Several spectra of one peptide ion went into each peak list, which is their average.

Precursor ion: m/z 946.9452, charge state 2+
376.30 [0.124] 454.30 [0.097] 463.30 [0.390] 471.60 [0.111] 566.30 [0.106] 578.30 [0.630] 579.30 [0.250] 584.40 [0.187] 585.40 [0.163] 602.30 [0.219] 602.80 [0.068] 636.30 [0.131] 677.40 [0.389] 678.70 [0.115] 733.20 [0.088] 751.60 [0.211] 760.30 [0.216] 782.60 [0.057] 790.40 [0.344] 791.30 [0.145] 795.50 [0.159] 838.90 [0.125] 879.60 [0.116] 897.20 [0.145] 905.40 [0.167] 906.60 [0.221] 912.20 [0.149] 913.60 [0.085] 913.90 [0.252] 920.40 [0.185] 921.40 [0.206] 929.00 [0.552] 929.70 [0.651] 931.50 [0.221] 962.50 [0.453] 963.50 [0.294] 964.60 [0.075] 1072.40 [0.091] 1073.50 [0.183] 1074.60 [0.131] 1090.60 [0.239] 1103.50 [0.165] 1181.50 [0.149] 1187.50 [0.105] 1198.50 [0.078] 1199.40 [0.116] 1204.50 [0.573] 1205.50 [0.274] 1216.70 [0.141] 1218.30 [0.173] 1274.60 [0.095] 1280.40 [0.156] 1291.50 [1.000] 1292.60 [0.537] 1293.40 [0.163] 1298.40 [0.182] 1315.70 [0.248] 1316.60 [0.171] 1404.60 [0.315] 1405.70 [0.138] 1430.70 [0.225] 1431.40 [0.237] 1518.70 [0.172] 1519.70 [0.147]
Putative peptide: TDSANLSNQGDIVDSTQK, confident, 99%
Backbone bonds with an ion: 14 of 17
From protein: tRNA endonuclease vms1 (vms1, O74977)
Location: 32-49
Species: Schizosaccharomyces pombe
Assigned peaks: 376.30 y3; 463.30 y4; 578.30 y5; 579.30 y5 iso1; 602.30 b6; 602.80 y11^2+; 677.40 y6; 790.40 y7; 791.30 y7 iso1; 795.50 y15^2+; 838.90 y16^2+; 905.40 y8; 931.50 b9; 962.50 y9; 963.50 y9 iso1; 1073.50 y10-NH3; 1074.60 y10-NH3 iso1; 1090.60 y10; 1103.50 b11; 1198.50 b12-H2O; 1204.50 y11; 1205.50 y11 iso1; 1216.70 b12; 1274.60 y12-NH3; 1291.50 y12; 1292.60 y12 iso1; 1315.70 b13; 1316.60 b13 iso1; 1404.60 y13; 1405.70 y13 iso1; 1430.70 b14; 1518.70 y14; 1519.70 y14 iso1

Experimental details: The sample derives from Schizosaccharomyces pombe. The technique used to fragment the peptides was CID. Fragment masses are of low resolution, good to about 0.5 m/z.